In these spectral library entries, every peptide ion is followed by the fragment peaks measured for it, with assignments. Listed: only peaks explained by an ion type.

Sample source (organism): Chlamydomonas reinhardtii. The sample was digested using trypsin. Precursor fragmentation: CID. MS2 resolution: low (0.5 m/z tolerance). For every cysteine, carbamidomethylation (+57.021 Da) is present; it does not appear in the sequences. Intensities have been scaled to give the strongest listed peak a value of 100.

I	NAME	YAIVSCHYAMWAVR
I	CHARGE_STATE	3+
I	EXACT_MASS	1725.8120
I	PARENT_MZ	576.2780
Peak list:
207.31 | 6 [a2],
235.34 | 10 [b2],
348.36 | 7 [b3],
419.36 | 15 [a4],
429.37 | 9 [b4-H2O],
430.36 | 3 [b4-H2O iso1],
531.43 | 8 [y4],
597.58 | 5 [y9++],
641.09 | 33 [y10++],
662.41 | 4 [y5],
663.45 | 2 [y5 iso1],
690.62 | 62 [y11++],
733.47 | 3 [y6],
747.08 | 100 [y12++],
782.55 | 15 [y13++]
Posterior probability: 0.99

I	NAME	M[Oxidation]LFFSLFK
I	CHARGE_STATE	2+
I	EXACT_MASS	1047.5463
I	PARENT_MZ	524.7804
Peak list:
233.23 | 27 [a2],
261.18 | 17 [b2],
294.21 | 8 [y2],
407.35 | 5 [y3],
408.27 | 31 [b3],
409.22 | 8 [b3 iso1],
494.31 | 19 [y4],
495.28 | 7 [y4 iso1],
516.00 | 42 [precursor-H2O++],
555.29 | 4 [b4],
641.37 | 45 [y5],
642.34 | 19 [b5],
643.32 | 4 [b5 iso1],
788.44 | 100 [y6],
789.39 | 44 [y6 iso1],
902.41 | 8 [b7]
Posterior probability: 0.99

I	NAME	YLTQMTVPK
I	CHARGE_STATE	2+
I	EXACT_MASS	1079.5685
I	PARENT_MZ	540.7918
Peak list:
244.34 | 13 [y2],
249.25 | 16 [a2],
277.27 | 10 [b2],
343.37 | 7 [y3],
378.37 | 4 [b3],
402.60 | 9 [y7++],
506.34 | 4 [b4],
531.67 | 100 [precursor-H2O++],
575.36 | 6 [y5],
703.38 | 9 [y6],
704.41 | 3 [y6 iso1],
720.44 | 8 [b6-H2O],
738.36 | 4 [b6],
804.44 | 52 [y7],
805.39 | 19 [y7 iso1],
819.39 | 13 [b7-H2O],
837.41 | 9 [b7],
838.37 | 5 [b7 iso1]
Posterior probability: 0.99

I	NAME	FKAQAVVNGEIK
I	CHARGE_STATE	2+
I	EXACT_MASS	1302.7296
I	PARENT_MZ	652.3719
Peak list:
260.15 | 6 [y2],
276.14 | 17 [b2],
347.28 | 8 [b3],
446.30 | 5 [y4],
475.25 | 6 [b4],
529.36 | 5 [b5-NH3],
546.28 | 10 [b5],
547.28 | 4 [b5 iso1],
560.28 | 15 [y5],
561.28 | 6 [y5 iso1],
579.01 | 18 [y11++],
628.39 | 6 [b6-NH3],
643.55 | 39 [precursor-H2O++],
659.30 | 13 [y6],
660.34 | 5 [y6 iso1],
744.45 | 9 [b7],
758.44 | 30 [y7],
759.46 | 10 [y7 iso1],
829.46 | 36 [y8],
830.48 | 15 [y8 iso1],
858.44 | 5 [b8],
940.57 | 7 [y9-NH3],
957.55 | 27 [y9],
958.50 | 15 [y9 iso1],
1028.59 | 100 [y10],
1029.55 | 53 [y10 iso1],
1044.50 | 23 [b10],
1045.45 | 15 [b10 iso1],
1157.63 | 13 [b11],
1158.62 | 7 [b11 iso1]
Posterior probability: 0.99